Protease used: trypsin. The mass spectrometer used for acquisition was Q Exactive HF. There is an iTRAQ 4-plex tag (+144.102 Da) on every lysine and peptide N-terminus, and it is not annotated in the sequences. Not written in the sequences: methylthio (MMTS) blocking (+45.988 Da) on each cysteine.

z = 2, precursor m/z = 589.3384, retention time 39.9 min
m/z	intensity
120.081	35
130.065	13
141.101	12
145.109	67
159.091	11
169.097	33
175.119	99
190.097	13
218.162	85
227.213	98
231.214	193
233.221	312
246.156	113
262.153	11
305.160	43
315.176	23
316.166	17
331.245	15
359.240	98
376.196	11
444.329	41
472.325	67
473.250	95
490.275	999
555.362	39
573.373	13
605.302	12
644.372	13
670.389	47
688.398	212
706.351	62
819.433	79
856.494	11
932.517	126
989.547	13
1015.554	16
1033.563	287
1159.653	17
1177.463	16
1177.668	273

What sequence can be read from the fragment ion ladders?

The neutral mass is 1176.662 Da for the 2+ precursor at m/z 589.3384.

y ions read from the C-terminal end; the starting point is water plus a proton (19.018):
y1 175.119: +156.101 = R
y(n) 490.275: +315.156 = unidentified residues
y(n) 605.302: +115.027 = D
y(n) 706.351: +101.049 = T
y(n) 819.433: +113.082 = L/I
y(n) 932.517: +113.084 = L/I
From: last y ion; to: whole peptide (MH+); difference: 245.15 = T with the terminal +144.10

b series, N-terminal end first, starting from the mass of a proton (1.007):
b1 246.156: +245.149 = T with the terminal +144.10
b2 359.240: +113.084 = L/I
b3 472.325: +113.085 = L/I
b4 573.373: +101.048 = T
b5 688.398: +115.025 = D
b7 856.494: +168.096 = a mass that would fit A + P
Interval from the last b ion to the full peptide (MH+ less H2O): 303.16 = a mass that would fit F + R

Between the cleavages of b 856.494 and y 175.119, by the precursor mass: 147.06 = F

Combined: TLLTD[gap 168.096]FR. These steps give only the mass of each gap. Any L could be I.

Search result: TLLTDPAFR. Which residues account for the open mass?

168.096 Da is PA, whose residues add up to 168.090.
Calculated mass 1176.662 Da; observed 1176.662 Da.

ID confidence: firm
Peaks accounted for: 490.275 is y4, 1177.668 is parent, 688.398 is b5, 932.517 is y8, 246.156 is b1, 175.119 is y1, 359.240 is b2, 473.250 is y4-NH3, 218.162 is a1, 819.433 is y7, 472.325 is b3, 145.109 is cleaved tag, 706.351 is y6, 670.389 is b5-H2O, 305.160 is y2-NH3, 444.329 is a3, 555.362 is b4-H2O, 120.081 is F immonium, 169.097 is int PA, 316.166 is int PAF, 331.245 is a2, 573.373 is b4, 141.101 is int PA-CO, 605.302 is y5, 856.494 is b7, 376.196 is y3-NH3